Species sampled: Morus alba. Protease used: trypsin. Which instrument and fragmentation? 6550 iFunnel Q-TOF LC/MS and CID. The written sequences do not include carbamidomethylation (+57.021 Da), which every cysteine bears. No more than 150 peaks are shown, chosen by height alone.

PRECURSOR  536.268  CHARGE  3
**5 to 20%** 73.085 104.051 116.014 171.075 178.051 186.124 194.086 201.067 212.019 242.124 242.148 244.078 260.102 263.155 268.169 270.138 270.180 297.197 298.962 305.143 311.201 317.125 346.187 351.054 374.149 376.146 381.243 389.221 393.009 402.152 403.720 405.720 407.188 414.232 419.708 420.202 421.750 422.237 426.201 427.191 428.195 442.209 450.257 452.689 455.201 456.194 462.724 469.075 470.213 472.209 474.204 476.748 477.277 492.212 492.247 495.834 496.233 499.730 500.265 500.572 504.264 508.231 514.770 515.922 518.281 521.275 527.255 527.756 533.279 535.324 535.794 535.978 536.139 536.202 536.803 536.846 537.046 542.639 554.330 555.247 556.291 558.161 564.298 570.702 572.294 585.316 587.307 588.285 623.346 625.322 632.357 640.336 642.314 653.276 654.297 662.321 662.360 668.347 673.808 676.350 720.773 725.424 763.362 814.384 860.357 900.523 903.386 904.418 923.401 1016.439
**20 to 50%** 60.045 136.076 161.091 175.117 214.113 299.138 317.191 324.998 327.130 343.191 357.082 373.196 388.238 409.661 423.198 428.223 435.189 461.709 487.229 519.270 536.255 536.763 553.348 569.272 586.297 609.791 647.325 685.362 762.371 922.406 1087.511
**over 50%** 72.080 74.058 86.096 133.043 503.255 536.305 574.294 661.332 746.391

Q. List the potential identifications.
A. IGAMNVVCTSADAAAR
Confidence: 90%

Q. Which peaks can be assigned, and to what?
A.
* 175.117 = y1
* 317.191 = y3
* 503.255 = y5
* 574.294 = y6
* 661.332 = y7
* 762.371 = y8
* 922.406 = y9
* 461.709 = y9(2+)
* 242.148 = b3
* 373.196 = b4
* 487.229 = b5
* 586.297 = b6
* 685.362 = b7
* 556.291 = y6-H2O
* 470.213 = b5-NH3
* 569.272 = b6-NH3
* 668.347 = b7-NH3
* 1016.439 = b10-NH3
* 1087.511 = b11-NH3
* 536.255 = precursor(3+)
* 317.125 = int AMN
* 374.149 = int GAMN
* 60.045 = immonium S
* 72.080 = immonium V
* 74.058 = immonium T
* 86.096 = immonium L/I
* 104.051 = immonium M
* 133.043 = immonium C(cam)
* 73.085 = immonium V+i
Probably mixed in: YYVNLMNR/2 at m/z 536.77, with b2 327.130, y3 420.202, b3 426.201, y5 647.325, y6 746.391